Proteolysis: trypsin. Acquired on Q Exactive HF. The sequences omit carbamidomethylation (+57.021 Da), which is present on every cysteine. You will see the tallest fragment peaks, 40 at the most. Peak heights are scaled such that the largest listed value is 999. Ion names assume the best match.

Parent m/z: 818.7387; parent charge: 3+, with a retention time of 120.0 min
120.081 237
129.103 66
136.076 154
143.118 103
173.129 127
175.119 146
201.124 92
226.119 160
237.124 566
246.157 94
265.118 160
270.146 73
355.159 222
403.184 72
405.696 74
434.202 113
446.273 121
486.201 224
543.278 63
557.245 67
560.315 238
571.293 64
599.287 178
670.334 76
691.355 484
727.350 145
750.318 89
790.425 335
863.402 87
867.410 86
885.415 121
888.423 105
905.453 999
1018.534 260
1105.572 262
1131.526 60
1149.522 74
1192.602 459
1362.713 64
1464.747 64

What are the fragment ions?
905.453 → y8
237.124 → a2
691.355 → y6
1192.602 → y11
790.425 → y7
1105.572 → y10
1018.534 → y9
560.315 → y5
486.201 → int PQEM
355.159 → int PQE
599.287 → int PQEMI
226.119 → int PQ
265.118 → b2
136.076 → immonium Y
175.119 → y1
727.350 → int PQEMIQ
173.129 → int IS-CO
446.273 → y4
888.423 → y8-NH3
246.157 → y2
201.124 → int IS
750.318 → b6
863.402 → b7
1149.522 → b10
403.184 → int SSID
1362.713 → y13
1131.526 → b10-H2O

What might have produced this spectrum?
#1 TYPQEMIQTGISSIDVMNSIAR, probability 99%

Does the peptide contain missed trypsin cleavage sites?
Missed cleavages: none.

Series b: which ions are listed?
b2, b6, b7 and b10.